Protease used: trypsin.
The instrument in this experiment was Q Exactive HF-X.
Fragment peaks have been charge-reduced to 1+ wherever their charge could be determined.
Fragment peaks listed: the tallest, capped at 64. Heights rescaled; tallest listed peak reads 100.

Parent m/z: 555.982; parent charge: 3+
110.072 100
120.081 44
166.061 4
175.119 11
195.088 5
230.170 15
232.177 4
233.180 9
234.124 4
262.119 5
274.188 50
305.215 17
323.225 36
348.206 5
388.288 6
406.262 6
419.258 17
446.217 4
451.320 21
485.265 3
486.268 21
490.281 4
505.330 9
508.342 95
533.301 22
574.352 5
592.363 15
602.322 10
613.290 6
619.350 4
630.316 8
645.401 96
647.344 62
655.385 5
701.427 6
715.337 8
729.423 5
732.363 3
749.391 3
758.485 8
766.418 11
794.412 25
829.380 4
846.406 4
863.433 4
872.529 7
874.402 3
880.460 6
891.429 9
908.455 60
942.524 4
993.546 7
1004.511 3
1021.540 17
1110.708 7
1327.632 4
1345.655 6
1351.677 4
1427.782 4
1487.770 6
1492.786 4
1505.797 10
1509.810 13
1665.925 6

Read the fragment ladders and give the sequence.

Converting the precursor at m/z 555.982 (3+) to neutral mass gives 1664.924 Da.

Here is the y series, read from the C-terminus and starting from water plus a proton (19.018):
y1 451.320: +432.302 = K(+304.21)
y2 508.342: +57.022 = G
y3 645.401: +137.059 = H
y4 758.485: +113.084 = L/I
y5 872.529: +114.044 = N
End of the y ladder to MH+: 793.40 = a stretch of undetermined residues

b series from the N-terminal end, starting value H+ (1.007):
b1 419.258: +418.251 = N with the terminal +304.21
b2 533.301: +114.043 = N
b3 647.344: +114.043 = N
b4 794.412: +147.068 = F
b5 908.455: +114.043 = N
b6 1021.540: +113.085 = L/I
The gap from the last b ion to the whole peptide (MH+, less water) is 626.38, which corresponds to a stretch of undetermined residues

Peptide match [TMTpro]-NNNFNIHGK[TMTpro]; calc. mass 1664.924 Da. Caveat: nothing in these steps tells L from I.

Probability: 0.99
Marked peaks: 451.320: y1; 508.342: y2; 645.401: y3; 758.485: y4; 872.529: y5; 419.258: b1; 533.301: b2; 647.344: b3; 794.412: b4; 908.455: b5; 1021.540: b6; 630.316: b3-NH3; 891.429: b5-NH3; 1004.511: b6-NH3; 619.350: a3; 766.418: a4; 880.460: a5; 993.546: a6; 1665.925: precursor; 195.088: int(HG); 234.124: int(NF-CO); 262.119: int(NF); 110.072: Imm-H; 120.081: Imm-F; 305.215: cleaved tag